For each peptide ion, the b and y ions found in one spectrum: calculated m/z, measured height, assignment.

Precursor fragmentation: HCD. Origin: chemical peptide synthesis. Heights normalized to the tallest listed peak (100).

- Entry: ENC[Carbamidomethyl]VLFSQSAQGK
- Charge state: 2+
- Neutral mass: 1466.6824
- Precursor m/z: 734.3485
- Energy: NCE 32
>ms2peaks
147.113:5 y1;
204.134:21 y2;
244.093:14 b2;
332.193:18 y3;
403.230:15 y4;
404.123:39 b3;
490.262:25 y5;
503.192:10 b4;
616.276:4 b5;
618.321:12 y6;
705.353:69 y7;
852.421:93 y8;
965.505:100 y9;
1064.573:25 y10;
1224.604:12 y11

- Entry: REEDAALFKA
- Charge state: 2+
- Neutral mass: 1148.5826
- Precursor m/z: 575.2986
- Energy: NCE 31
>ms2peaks
218.150:39 y2;
336.651:2 b6^2;
365.218:13 y3;
393.193:1 b7^2;
415.194:2 b3;
478.302:3 y4;
530.221:18 b4;
601.258:8 b5;
620.377:3 y6;
672.295:46 b6;
785.379:100 b7;
932.447:92 b8

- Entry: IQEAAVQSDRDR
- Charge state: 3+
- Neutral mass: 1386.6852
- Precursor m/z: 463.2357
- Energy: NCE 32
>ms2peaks
175.119:18 y1;
223.627:5 y3^2;
242.150:12 b2;
290.146:2 y2;
324.657:2 y5^2;
371.193:2 b3;
388.686:6 y6^2;
438.220:11 y7^2;
446.247:5 y3;
473.739:15 y8^2;
509.257:40 y9^2;
573.779:100 y10^2;
637.808:47 y11^2;
648.306:1 y5;
776.365:2 y6;
875.433:1 y7

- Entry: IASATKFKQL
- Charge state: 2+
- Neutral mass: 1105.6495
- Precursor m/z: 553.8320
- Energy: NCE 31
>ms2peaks
132.102:14 y1;
185.128:86 b2;
260.160:10 y2;
272.160:20 b3;
461.771:59 y8^2;
488.285:29 b9^2;
497.290:54 y9^2;
764.466:39 y6;
835.504:22 y7;
847.504:24 b8;
922.536:100 y8;
993.573:53 y9

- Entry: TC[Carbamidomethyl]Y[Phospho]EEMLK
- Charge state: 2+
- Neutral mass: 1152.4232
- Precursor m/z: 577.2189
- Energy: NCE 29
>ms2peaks
147.113:28 y1;
260.197:19 y2;
262.086:26 b2;
391.237:12 y3;
505.115:6 b3;
520.280:10 y4;
526.695:67 y7^2;
634.158:6 b4;
649.323:20 y5;
763.200:12 b5;
892.352:100 y6;
1052.383:23 y7

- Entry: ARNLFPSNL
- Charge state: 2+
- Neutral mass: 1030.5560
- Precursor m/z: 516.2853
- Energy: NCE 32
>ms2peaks
132.102:20 y1;
246.145:11 y2;
333.177:5 y3;
342.188:4 b3;
430.230:21 y4;
455.272:20 b4;
577.298:3 y5;
602.341:100 b5;
786.426:22 b7;
900.469:18 b8

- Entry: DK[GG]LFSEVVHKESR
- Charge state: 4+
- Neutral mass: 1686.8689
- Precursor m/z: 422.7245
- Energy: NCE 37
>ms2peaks
175.119:23 y1;
262.151:45 y2;
328.677:74 y5^2;
358.172:25 b2;
378.212:23 y6^2;
391.194:26 y3;
427.746:14 y7^2;
471.256:33 b3;
492.267:11 y8^2;
519.289:75 y4;
535.783:33 y9^2;
609.317:13 y10^2;
618.325:4 b4;
656.347:100 y5;
755.416:59 y6;
854.484:19 y7;
983.527:6 y8;
1070.559:7 y9

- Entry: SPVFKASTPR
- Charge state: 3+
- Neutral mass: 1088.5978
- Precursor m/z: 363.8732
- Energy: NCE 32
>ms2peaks
136.589:2 y2^2;
175.119:15 y1;
185.092:13 b2;
266.148:2 y5^2;
272.172:34 y2;
284.160:4 b3;
330.195:30 y6^2;
373.219:10 y3;
403.730:20 y7^2;
431.229:1 b4;
453.264:12 y8^2;
458.250:2 b9^2;
460.251:46 y4;
501.790:3 y9^2;
531.289:100 y5;
659.383:35 y6;
806.452:18 y7;
905.520:2 y8

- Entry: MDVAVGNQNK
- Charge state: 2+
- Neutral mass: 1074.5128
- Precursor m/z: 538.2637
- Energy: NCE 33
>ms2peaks
147.113:16 y1;
247.075:100 b2;
261.156:16 y2;
330.177:2 y6^2;
346.143:48 b3;
417.180:16 b4;
503.257:8 y4;
560.279:73 y5;
659.347:53 y6;
730.384:58 y7;
829.453:17 y8;
944.480:14 y9

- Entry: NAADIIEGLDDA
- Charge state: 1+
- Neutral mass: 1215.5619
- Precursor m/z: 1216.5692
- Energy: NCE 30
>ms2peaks
186.087:20 b2;
257.124:10 b3;
320.109:6 y3;
372.151:100 b4;
485.235:65 b5;
490.214:5 y5;
598.320:13 b6;
619.257:8 y6;
727.362:9 b7;
732.341:9 y7;
784.384:11 b8

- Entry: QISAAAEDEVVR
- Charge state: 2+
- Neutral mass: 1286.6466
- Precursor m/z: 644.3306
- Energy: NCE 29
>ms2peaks
175.119:50 y1;
242.150:28 b2;
274.187:6 y2;
329.182:20 b3;
373.256:6 y3;
400.219:4 b4;
409.206:2 y7^2;
471.256:4 b5;
502.298:15 y4;
617.325:20 y5;
746.368:35 y6;
817.405:65 y7;
888.442:50 y8;
959.479:20 y9;
1046.511:100 y10;
1159.595:4 y11

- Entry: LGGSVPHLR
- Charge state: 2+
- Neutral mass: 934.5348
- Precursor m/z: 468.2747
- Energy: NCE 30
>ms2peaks
171.113:12 b2;
175.119:17 y1;
228.134:6 b3;
261.661:11 y4^2;
288.203:5 y2;
311.195:3 y5^2;
315.166:8 b4;
383.222:4 y7^2;
411.733:8 y8^2;
414.235:2 b5;
425.262:4 y3;
522.315:100 y4;
621.383:9 y5;
708.415:6 y6;
765.437:23 y7;
822.458:59 y8

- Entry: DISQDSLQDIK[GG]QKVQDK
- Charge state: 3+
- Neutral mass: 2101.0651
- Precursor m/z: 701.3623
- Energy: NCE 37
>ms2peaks
147.113:80 y1;
229.118:100 b2;
262.140:51 y2;
316.150:29 b3;
390.198:37 y3;
489.267:53 y4;
550.825:19 y8^2;
559.236:23 b5;
617.362:65 y5;
745.420:35 y6;
772.426:28 y12^2;
829.939:38 y13^2;
937.484:59 y15^2;
987.558:58 y7;
1100.642:41 y8;
1215.669:46 y9;
1343.728:25 y10